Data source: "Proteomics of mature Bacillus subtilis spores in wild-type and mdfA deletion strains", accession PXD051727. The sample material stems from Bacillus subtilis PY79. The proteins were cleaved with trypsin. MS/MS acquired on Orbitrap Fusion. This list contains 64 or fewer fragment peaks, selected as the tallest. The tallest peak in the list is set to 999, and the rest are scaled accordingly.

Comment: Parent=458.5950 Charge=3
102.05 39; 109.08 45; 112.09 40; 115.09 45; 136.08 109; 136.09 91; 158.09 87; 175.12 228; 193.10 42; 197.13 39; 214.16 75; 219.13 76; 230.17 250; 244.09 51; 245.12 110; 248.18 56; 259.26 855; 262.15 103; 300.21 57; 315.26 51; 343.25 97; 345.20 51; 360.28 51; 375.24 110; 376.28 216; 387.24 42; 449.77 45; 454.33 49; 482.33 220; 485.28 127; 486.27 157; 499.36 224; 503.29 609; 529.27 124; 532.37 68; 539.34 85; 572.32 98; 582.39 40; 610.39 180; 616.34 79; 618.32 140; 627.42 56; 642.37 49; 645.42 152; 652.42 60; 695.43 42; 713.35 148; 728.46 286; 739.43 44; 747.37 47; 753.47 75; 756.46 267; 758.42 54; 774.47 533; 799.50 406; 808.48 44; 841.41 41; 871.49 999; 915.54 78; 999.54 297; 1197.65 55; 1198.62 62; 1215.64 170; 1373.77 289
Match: [TMT6plex]-LRQEN[Deamidated]QISR [99%]
Formula: C54[13C]4H101N18[15N]O19
Calculated mass: 1372.7626 Da
Explained intensity: 54%
Observed mass: 1372.763 Da
Explained peaks: y1 at 175.12, y2 at 262.15, y3 at 375.24, y4 at 503.29, y5 at 618.32, y6 at 747.37, b1 at 343.25, b2 at 499.36, b3 at 627.42, b4 at 756.46, b5 at 871.49, b6 at 999.54, y1-NH3 at 158.09, y2-NH3 at 245.12, y4-H2O at 485.28, y4-NH3 at 486.27, b2-NH3 at 482.33, b3-NH3 at 610.39, b4-NH3 at 739.43, a1 at 315.26, a4 at 728.46, parent at 1373.77, internal N[Deamidated]Q at 244.09, immonium E at 102.05, immonium R-NH3 at 112.09, intact tag at 230.17